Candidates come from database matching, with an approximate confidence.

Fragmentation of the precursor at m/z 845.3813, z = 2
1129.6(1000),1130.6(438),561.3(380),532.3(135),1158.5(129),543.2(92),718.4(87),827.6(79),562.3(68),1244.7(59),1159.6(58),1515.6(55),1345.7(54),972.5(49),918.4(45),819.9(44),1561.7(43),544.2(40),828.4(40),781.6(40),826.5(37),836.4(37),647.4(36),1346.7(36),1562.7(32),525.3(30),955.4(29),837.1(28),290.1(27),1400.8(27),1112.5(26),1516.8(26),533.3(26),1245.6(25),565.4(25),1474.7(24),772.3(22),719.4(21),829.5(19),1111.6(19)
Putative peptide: KSETDPNAEADIEDR (confidence 99%)
Calculated mass: 1688.7489 Da | Matched intensity: 91% | Protein: Phosphoglucomutase (SAMN02745229_01555, A0A1M5YL40) | Protein positions: 30-44 | Protein's organism: Butyrivibrio fibrisolvens | Observed mass: 1688.748 Da | Order not fixed by the main ion series: P6-N7, A8-E9, I12-E13
Peak labels:
ion	m/z
y10	1129.6
y10 M+1	1130.6
b5	561.3
y4	532.3
b11	1158.5
b5-H2O	543.2
y6	718.4
b5 M+1	562.3
y11	1244.7
b11 M+1	1159.6
b14	1515.6
y12	1345.7
b9	972.5
y8	918.4
y14	1561.7
y14^2+	781.6
b8-NH3	826.5
precursor-H2O^2+	836.4
y5	647.4
y12 M+1	1346.7
y14 M+1	1562.7
b9-NH3	955.4
y2	290.1
b13	1400.8
y10-NH3	1112.5
b14 M+1	1516.8
y11 M+1	1245.6
y10^2+	565.4
y13	1474.7
y6 M+1	719.4
y10-H2O	1111.6

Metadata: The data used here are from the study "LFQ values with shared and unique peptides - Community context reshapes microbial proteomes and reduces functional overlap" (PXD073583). Sample conditions: medium: YCFA medium. Peptides were produced with trypsin as the protease. Fragment ions were generated by CID. Fragment masses are of low resolution, good to about 0.5 m/z.